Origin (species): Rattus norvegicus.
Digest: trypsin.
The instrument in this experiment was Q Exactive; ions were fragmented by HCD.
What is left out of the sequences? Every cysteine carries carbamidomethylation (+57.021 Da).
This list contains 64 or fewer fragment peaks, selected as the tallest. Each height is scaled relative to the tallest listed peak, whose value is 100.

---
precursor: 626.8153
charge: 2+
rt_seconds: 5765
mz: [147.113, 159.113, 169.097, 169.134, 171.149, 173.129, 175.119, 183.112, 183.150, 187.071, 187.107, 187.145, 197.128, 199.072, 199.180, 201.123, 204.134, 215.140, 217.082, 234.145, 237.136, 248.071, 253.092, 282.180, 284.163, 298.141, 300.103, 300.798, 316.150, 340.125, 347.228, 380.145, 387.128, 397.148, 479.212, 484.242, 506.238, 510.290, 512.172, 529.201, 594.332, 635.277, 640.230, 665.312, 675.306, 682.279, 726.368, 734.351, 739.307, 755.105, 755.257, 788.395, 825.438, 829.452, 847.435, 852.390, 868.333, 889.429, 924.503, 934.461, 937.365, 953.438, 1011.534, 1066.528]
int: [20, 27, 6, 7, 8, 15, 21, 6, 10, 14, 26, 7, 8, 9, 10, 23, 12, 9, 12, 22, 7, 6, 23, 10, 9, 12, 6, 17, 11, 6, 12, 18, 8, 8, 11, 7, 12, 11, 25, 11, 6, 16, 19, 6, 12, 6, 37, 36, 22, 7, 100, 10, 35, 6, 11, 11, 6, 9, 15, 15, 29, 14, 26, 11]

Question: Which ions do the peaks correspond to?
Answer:
y1 +K 147.11
y5 682.28
y6 +G 739.31
y7 +L 852.39
y8 +T 953.44
y9 +L 1066.53
b2 +VS 187.11
y6-CH4SO 675.31
y7-CH4SO 788.40
b2-H2O 169.10
b3-H2O 282.18
a2 159.11

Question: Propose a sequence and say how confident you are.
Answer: VSLTLGSM[+15.9949]WDK, secure
Likely co-fragmented peptide: EGMSIVEAMER, charge 2, m/z 626.29; its peaks: y1 175.12, b2 187.07, y4 506.24, y5 635.28, y6 734.35, y7 847.44, y8 934.46